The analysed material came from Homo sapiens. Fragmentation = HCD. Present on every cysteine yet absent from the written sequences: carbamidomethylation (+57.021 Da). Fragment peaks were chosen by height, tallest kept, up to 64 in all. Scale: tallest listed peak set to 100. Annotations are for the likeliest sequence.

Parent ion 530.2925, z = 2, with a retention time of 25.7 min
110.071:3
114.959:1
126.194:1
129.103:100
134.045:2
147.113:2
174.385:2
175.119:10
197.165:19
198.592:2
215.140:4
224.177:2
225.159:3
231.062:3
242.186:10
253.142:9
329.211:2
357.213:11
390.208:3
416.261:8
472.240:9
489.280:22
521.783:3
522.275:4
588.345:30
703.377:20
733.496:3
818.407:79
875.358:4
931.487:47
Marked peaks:
m/z 175.12: y1 +R
m/z 390.21: y3 +NT
m/z 489.28: y4 +V
m/z 588.35: y5 +V
m/z 703.38: y6 +D
m/z 818.41: y7 +D
m/z 931.49: y8 +I
m/z 242.19: b2 +KI
m/z 357.21: b3 +D
m/z 472.24: b4 +D
m/z 224.18: b2-H2O
m/z 225.16: b2-NH3
m/z 521.78: p-NH3^2
m/z 231.06: internal-DD
Best candidate: KIDDVVNTR (confidence 99%)
Modifications: none; Monoisotopic mass: 1058.5720 Da; Precursor error: -1.5 ppm; Cleavages seen: 7 of 8; Observed mass: 1058.570 Da; Residues whose order the peaks leave open: N7-T8